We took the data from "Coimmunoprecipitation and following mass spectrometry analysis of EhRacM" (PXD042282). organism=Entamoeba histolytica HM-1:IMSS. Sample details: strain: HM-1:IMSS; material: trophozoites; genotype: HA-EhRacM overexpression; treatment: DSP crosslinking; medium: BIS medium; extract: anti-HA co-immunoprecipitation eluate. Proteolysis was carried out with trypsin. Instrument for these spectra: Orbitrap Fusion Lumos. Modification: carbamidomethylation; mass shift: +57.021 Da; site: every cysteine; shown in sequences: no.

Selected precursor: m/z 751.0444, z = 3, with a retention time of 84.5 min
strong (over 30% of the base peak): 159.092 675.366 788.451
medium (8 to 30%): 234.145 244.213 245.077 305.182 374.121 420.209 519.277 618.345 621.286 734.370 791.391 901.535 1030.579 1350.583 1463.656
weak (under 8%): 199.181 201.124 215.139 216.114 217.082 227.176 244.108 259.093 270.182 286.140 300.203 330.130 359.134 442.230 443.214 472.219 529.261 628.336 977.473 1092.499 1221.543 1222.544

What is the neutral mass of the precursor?
The calculation (m/z − 1.00728) × 3 returns 2250.111 Da.

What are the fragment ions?
159.09: imm. W; 199.18: II-CO internal; 216.11: GW-CO internal; 217.08: DE-CO internal; 227.18: II internal; 234.15: y2; 244.11: GW internal; 245.08: DE internal; 259.09: EE internal; 270.18: VLG internal; 286.14: VDA internal; 305.18: y3; 330.13: DDV internal; 359.13: GWD internal; 374.12: DEE internal; 420.21: y4; 443.21: DDVL internal; 472.22: LGWD internal; 519.28: y5; 618.35: y6; 621.29: b5; 675.37: y7; 734.37: b6; 788.45: y8; 791.39: b7; 901.54: y9; 977.47: b8; 1030.58: y10; 1092.50: b9; 1221.54: b10; 1222.54: b10 isotope; 1350.58: b11; 1463.66: b12

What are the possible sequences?
YKDDVLGWDEEIIGVVDASK
Est. probability: 99%